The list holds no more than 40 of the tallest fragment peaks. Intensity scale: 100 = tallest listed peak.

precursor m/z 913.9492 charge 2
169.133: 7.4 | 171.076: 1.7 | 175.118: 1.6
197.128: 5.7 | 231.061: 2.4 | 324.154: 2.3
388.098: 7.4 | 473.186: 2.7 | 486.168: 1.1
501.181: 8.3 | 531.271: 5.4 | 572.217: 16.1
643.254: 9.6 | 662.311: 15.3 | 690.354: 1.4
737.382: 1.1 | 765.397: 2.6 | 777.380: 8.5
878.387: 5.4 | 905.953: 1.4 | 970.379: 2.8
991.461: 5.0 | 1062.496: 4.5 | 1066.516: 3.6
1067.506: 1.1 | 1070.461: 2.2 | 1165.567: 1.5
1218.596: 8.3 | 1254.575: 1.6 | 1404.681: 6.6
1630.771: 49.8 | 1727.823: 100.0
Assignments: {"169.133": "a2", "175.118": "y1", "197.128": "b2", "324.154": "int(PPE)", "531.271": "y4", "662.311": "y5", "765.397": "b6", "878.387": "y7", "991.461": "y8", "1062.496": "y9", "1218.596": "y10", "1404.681": "y11", "1630.771": "y13", "1727.823": "y14"}
Best candidate: VPPEWK[Formyl]ALTDMPQMR, probability 0.90
Modifications: formylation on K6
Formula: C81H127N21O23S2
Theoretical neutral mass: 1825.8855 Da
Error: -0.9 ppm
Share of listed intensity explained: 75%
Cleavages seen: 10 of 14
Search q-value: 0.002
Neutral mass: 1825.884 Da
Residues the ladder does not order: P3-E4, T9-D10, P12-M14

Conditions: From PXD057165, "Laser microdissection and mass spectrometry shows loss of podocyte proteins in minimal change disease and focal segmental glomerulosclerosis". Sample: Homo sapiens. Observational proteomic study comparing podocyte proteins in laser-microdissected glomeruli from kidney biopsies of adults with minimal change disease and primary focal segmental glomerulosclerosis against membranous nephropathy (proteinuric control) and time-zero kidney transplant biopsies (nonproteinuric control). Each case was processed and analysed separately by label-free LC-MS/MS. Sample details: material: kidney glomeruli (laser-microdissected, FFPE biopsy); clinical group: minimal change disease. The sample was digested using trypsin. Instrument for these spectra: Q Exactive.